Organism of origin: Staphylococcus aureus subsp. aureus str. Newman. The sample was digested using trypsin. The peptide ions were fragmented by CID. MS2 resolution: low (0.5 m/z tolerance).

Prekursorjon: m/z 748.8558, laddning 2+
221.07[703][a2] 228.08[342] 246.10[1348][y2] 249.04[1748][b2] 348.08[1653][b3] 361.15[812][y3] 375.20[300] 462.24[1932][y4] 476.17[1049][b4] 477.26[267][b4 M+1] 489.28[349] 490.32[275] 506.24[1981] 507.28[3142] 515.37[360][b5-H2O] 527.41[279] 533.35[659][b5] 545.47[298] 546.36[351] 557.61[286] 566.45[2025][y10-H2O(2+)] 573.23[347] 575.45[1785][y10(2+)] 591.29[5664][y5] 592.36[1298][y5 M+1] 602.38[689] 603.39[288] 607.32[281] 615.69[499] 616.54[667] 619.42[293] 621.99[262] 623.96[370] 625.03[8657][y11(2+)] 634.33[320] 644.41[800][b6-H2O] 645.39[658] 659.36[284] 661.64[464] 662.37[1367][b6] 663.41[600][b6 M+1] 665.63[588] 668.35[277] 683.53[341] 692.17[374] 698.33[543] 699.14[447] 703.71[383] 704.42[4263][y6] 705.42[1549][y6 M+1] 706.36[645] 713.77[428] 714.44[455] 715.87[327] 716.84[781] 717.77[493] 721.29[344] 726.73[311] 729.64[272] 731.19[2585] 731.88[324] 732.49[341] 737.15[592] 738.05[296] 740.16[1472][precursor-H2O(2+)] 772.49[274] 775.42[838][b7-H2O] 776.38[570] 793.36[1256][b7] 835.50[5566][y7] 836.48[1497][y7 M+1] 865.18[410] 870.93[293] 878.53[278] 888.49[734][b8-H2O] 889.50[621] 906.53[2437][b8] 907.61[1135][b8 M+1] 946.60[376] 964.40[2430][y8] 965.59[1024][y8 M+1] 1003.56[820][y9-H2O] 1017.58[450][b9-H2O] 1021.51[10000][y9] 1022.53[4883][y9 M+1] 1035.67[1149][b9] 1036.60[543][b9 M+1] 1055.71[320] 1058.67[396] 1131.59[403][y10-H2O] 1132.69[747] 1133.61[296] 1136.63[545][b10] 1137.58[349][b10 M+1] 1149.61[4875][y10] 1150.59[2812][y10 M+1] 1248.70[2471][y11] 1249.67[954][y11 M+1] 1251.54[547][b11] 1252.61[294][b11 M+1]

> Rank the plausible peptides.
1. TFVQGEMIETDAR (confidence 99%)

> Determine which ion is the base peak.
The peak at m/z 1021.51 is the ion y9, which here means the last 9 residues (GEMIETDAR), charge 1+.